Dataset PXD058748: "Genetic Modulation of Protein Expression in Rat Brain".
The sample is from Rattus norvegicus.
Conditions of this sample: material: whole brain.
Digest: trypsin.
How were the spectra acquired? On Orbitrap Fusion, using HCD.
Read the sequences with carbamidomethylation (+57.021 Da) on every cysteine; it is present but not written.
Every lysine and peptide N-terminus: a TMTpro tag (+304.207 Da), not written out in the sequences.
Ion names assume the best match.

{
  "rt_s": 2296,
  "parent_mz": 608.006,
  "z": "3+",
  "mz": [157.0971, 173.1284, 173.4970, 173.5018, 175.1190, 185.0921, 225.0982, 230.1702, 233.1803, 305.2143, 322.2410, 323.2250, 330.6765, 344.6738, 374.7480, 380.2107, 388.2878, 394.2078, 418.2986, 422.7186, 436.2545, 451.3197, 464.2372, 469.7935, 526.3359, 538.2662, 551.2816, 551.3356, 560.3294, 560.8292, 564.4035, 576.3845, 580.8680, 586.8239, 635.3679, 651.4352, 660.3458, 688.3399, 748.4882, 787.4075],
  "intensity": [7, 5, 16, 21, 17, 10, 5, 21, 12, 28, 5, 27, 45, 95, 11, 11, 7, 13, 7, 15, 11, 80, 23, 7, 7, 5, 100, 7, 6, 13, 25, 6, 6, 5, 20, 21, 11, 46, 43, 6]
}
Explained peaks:
- 157.0971: VG internal
- 185.0921: PS internal
- 305.2143: whole tag
- 344.6738: b3++
- 374.7480: y4++
- 394.2078: b4++
- 422.7186: b5++
- 436.2545: b1
- 451.3197: y1
- 464.2372: b6-H2O++
- 551.2816: b2
- 564.4035: y2
- 651.4352: y3
- 660.3458: a3
- 688.3399: b3
- 748.4882: y4
- 787.4075: b4
Sequence: MDHVGTEPSIK, 99%
Elemental formula: C67[13C]14H134N16[15N]4O24S | Monoisotopic mass: 1820.9952 Da | Explained intensity: 66% | Cleavages seen: 9 of 10 | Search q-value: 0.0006 | Protein: Dolichyl-diphosphooligosaccharide--protein glycosyltransferase subunit 2 (Rpn2, P25235) | Residues: 219-229 | Taxon: Rattus norvegicus | Order not fixed by the main ion series: T6-E7